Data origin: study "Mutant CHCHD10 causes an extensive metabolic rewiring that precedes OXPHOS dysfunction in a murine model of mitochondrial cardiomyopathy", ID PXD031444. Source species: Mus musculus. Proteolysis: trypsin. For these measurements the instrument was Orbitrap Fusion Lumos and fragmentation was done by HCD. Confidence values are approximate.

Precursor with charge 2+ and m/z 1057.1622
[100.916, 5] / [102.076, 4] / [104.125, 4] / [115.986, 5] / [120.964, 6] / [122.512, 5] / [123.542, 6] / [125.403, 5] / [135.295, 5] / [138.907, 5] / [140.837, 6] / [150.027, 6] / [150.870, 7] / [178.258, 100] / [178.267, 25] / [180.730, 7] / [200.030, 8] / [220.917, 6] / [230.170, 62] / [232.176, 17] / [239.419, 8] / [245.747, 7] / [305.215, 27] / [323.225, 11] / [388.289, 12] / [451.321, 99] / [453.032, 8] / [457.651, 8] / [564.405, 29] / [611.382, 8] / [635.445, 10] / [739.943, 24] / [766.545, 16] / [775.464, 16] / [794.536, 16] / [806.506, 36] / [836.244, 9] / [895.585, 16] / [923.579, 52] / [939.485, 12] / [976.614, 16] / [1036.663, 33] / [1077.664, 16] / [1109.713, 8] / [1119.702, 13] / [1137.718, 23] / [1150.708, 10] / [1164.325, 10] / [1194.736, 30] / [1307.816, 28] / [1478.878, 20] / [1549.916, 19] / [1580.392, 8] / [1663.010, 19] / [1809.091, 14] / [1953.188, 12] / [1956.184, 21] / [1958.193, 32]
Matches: {"(tmtpro)-GK(tmtpro)ELTGLGNALK(tmtpro)": "99%"}
Chemical formula: C76[13C]21H168N18[15N]6O26; Theoretical neutral mass: 2112.3088 Da; Precursor error: +0.5 ppm; Matched intensity: 54%; Bonds covered: 9 of 11; Protein's organism: Mus musculus; Measured neutral mass: 2112.310 Da; Residues whose order the peaks leave open: G1-K2, G8-N9
Peak identities: intact tag at 305.215, y1+ at 451.321, y2+ at 564.405, y3+ at 635.445, b9++ at 739.943, a2+ at 766.545, b10++ at 775.464, b2+ at 794.536, y5+ at 806.506, a3+ at 895.585, b3+ at 923.579, y7+ at 976.614, b4+ at 1036.663, y8+ at 1077.664, a5+ at 1109.713, b5-H2O+ at 1119.702, b5+ at 1137.718, b6+ at 1194.736, b7+ at 1307.816, b9+ at 1478.878, b10+ at 1549.916, b11+ at 1663.010